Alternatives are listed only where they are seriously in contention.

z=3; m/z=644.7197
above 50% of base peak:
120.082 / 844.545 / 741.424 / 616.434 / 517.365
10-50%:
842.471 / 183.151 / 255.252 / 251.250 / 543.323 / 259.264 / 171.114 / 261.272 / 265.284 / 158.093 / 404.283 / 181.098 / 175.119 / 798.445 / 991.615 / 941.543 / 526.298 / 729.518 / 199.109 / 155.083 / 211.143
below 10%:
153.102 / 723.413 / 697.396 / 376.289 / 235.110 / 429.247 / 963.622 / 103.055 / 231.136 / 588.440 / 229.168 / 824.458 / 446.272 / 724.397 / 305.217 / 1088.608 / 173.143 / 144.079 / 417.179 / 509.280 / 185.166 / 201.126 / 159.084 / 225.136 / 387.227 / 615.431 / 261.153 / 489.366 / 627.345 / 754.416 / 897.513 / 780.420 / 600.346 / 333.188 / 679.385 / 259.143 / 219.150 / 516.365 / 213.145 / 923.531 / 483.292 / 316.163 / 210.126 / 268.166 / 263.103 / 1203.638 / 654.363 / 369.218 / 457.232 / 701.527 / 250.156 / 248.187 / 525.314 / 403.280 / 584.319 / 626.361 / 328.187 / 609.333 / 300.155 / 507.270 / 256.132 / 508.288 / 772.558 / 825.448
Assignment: (+304.21)-VLVLDFVTPTPLGTR
How sure: 0.99
Modified residues: a TMTpro tag on the N-terminus
Elemental formula: C84[13C]7H151N19[15N]2O24
Cleavages seen: 12 of 14
Order not shown by the fragments: P9-T10, G13-T14
Peak annotations:
175.119,y1
333.188,y3
446.272,y4
543.323,y5
741.424,y7
842.471,y8
941.543,y9
1088.608,y10
1203.638,y11
404.283,b1
517.365,b2
616.434,b3
729.518,b4
844.545,b5
991.615,b6
158.093,y1-17
259.143,y2-17
316.163,y3-17
429.247,y4-17
525.314,y5-18
526.298,y5-17
626.361,y6-18
627.345,y6-17
723.413,y7-18
724.397,y7-17
824.458,y8-18
825.448,y8-17
923.531,y9-18
376.289,a1
489.366,a2
588.440,a3
701.527,a4
963.622,a6
171.114,internal-LG
181.098,internal-TP-18
199.109,internal-TP
211.143,internal-PL
263.103,internal-DF
268.166,internal-PLG
300.155,internal-TPT
328.187,internal-VLD
120.082,imm. F

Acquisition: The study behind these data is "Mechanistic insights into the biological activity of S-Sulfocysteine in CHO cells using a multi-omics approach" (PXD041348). The analysed material came from Cricetulus griseus. Experimental condition: run type: fraction series; strain: CHO-K1 GS; material: cells; extract: tryptic peptides, high pH reversed-phase fraction; fraction: fraction 4. The sample was digested using trypsin. MS instrument: timsTOF Pro.